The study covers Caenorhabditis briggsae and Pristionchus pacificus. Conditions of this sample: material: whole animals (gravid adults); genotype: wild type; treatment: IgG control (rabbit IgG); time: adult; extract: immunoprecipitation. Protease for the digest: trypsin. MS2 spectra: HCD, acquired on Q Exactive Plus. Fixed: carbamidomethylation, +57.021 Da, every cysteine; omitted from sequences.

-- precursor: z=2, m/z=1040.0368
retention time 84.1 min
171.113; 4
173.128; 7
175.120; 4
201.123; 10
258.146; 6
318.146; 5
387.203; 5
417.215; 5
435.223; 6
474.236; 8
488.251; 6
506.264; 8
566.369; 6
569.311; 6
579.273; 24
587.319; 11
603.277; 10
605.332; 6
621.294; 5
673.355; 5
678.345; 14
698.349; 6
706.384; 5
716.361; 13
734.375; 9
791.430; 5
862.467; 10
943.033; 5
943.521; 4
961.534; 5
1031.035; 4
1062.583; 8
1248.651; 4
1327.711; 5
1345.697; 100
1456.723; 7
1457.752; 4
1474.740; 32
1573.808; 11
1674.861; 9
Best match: GISFTVEPGETVALVGSSGSGK
Probability: 99%
Elemental formula: C90H147N23O33; Error: +2.8 ppm; Backbone bonds with an ion: 14 of 21; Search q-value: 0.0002; Species: Pristionchus pacificus
Fragment matches:
b2: 171.11
int IS-CO: 173.13
int IS: 201.12
b3: 258.15
b4-H2O: 387.20
y5-H2O: 417.22
y5: 435.22
b5-H2O: 488.25
b5: 506.26
y7: 579.27
b6-H2O: 587.32
b6: 605.33
y15 2+: 673.36
y8: 678.35
a7: 706.38
b7-H2O: 716.36
b7: 734.38
y9: 791.43
y10: 862.47
y11-H2O: 943.52
y11: 961.53
prec-H2O 2+: 1031.04
y12: 1062.58
y14: 1248.65
y15: 1345.70
y16-H2O: 1456.72
y16: 1474.74
y17: 1573.81
y18: 1674.86